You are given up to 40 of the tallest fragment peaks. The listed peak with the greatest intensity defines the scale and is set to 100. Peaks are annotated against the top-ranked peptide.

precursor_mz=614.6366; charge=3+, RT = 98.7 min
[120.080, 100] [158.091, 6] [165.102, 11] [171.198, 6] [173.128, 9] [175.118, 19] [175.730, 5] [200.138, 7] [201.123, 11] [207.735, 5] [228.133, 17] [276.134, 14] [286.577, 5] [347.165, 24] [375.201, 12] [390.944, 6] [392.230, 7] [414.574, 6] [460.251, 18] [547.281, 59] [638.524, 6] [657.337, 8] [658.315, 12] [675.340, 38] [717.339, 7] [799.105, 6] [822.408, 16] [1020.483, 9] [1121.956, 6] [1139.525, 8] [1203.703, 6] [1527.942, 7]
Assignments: y1 +R at 175.118, y3 +GD at 347.165, y4 +L at 460.251, y5 +S at 547.281, y6 +Q at 675.340, y7 +F at 822.408, y10 +TDT at 1139.525, b2 +LN at 228.133, b3 +F at 375.201, y1-NH3 at 158.091, y6-NH3 at 658.315, a2 at 200.138, internal SL-CO at 173.128, internal SL at 201.123, internal FQ at 276.134, F immonium at 120.080
Proposed sequence: LNFQSLTDTFQSLGDR [very high]
Modifications: none
Elemental formula: C80H124N22O28
Monoisotopic mass: 1840.8955 Da
Precursor mass error: -4.1 ppm
Bonds covered: 9 of 15
From protein: Uncharacterized protein (NVIE_017060, A0A060HHA4)
Residues: 112-127
Protein's organism: Nitrososphaera viennensis
Measured neutral mass: 1840.888 Da
Order taken from the database: L1-N2, Q4-L6, T7-T9, G14-D15

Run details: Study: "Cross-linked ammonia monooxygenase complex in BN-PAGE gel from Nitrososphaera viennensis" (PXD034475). Species sampled: Nitrososphaera viennensis EN76. Sample details: strain: EN76; material: membrane protein complex (ammonia monooxygenase band); treatment: DSSO cross-linking; medium: freshwater medium with ammonium chloride and pyruvate, continuous culture; extract: DDM membrane extract, BN-PAGE band 7. Enzymatic digestion was performed using trypsin. Acquired on Q Exactive HF with HCD.